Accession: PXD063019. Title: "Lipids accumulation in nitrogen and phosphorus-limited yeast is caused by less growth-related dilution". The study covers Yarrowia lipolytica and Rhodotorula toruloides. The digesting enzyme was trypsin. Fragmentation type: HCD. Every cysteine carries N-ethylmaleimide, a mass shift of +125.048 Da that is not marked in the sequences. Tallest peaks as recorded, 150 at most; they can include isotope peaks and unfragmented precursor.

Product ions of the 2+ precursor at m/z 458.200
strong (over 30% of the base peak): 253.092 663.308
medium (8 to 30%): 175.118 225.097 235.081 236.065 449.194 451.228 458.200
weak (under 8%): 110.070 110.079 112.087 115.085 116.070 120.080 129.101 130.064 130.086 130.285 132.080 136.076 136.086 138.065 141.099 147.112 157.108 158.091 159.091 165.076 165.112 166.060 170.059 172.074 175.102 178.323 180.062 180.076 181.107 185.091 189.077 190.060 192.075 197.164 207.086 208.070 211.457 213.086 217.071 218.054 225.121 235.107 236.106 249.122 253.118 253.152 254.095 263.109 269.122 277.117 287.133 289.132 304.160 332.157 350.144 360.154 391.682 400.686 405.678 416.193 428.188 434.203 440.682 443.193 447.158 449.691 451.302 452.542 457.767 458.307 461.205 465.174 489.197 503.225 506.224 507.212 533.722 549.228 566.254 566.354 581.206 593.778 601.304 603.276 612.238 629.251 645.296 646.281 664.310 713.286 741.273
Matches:
1) DHPDFER 0.99
Modified residues: none | Formula: C39H54N12O14 | Monoisotopic mass: 914.3882 Da | Backbone bonds with an ion: 6 of 6 | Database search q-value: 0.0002 | Neutral mass: 914.385 Da
Assignments: y1 175.118; y2 304.160; y3 451.228; y4 566.254; y5 663.308; y5++ 332.157; y6++ 400.686; b2 253.092; b3 350.144; b4 465.174; b5 612.238; y1-H2O 157.108; y1-NH3 158.091; y2-NH3 287.133; y3-NH3 434.203; y4-NH3 549.228; y5-H2O 645.296; y5-NH3 646.281; y6-H2O++ 391.682; b2-H2O 235.081; b4-H2O 447.158; a2 225.097; p-H2O++ 449.194; p++ 458.200; PD-CO internal 185.091; PD internal 213.086; FE-CO internal 249.122; FE internal 277.117; PDF internal 360.154; PDFE internal 489.197; Imm-H 110.070; Imm-R-NH3 112.087; Imm-F 120.080; b2 isotope 254.095; y5 isotope 664.310